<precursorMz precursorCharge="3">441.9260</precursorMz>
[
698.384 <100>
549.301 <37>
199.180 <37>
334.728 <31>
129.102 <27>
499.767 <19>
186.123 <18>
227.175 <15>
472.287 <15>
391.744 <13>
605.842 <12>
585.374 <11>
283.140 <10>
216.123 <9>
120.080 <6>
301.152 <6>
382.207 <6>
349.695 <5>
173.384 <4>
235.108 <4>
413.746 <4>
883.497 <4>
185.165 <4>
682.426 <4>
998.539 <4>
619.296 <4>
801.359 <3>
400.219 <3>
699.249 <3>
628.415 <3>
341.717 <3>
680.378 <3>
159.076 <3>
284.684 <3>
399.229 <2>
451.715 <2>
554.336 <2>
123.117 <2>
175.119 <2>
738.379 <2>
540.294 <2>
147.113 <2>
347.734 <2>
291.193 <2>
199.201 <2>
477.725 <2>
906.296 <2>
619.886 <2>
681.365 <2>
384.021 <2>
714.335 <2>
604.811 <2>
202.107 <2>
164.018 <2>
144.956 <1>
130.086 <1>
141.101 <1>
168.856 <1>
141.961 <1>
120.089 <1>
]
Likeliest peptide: LLVDGKPEPISR
Confidence: near certain
Elemental formula: C59H102N16O18; Calculated mass: 1322.7558 Da; Precursor error: +0.3 ppm; Explained intensity: 59%; Bond coverage: 8 of 11; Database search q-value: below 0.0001; Source protein: Chromosome partition protein Smc (smc3, A0A0D8FR47); Location: 436-447
Annotation: 175.12 [y1], 186.12 [int. GK], 199.18 [a2], 227.18 [b2], 301.15 [int. DGK], 349.70 [y6^2], 400.22 [int. VDGK], 413.75 [y7^2], 472.29 [y4], 499.77 [y9^2], 540.29 [y10-H2O^2], 549.30 [y10^2], 605.84 [y11^2], 680.38 [y6-H2O], 698.38 [y6], 883.50 [y8]

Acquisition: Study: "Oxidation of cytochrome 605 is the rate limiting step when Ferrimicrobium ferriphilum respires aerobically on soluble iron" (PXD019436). In terms of species, the sample is from Ferrimicrobium acidiphilum DSM 19497. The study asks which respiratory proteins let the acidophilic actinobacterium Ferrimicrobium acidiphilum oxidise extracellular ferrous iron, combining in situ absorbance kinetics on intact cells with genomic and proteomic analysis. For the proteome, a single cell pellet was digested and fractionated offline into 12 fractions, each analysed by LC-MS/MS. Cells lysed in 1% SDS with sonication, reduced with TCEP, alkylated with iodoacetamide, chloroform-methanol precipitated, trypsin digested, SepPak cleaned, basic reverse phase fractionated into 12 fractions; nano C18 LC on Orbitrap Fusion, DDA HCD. Experimental condition: strain: DSM 19497; material: cells. Proteins were subjected to digestion with trypsin. The instrument in this experiment was Orbitrap Fusion; ions were fragmented by HCD.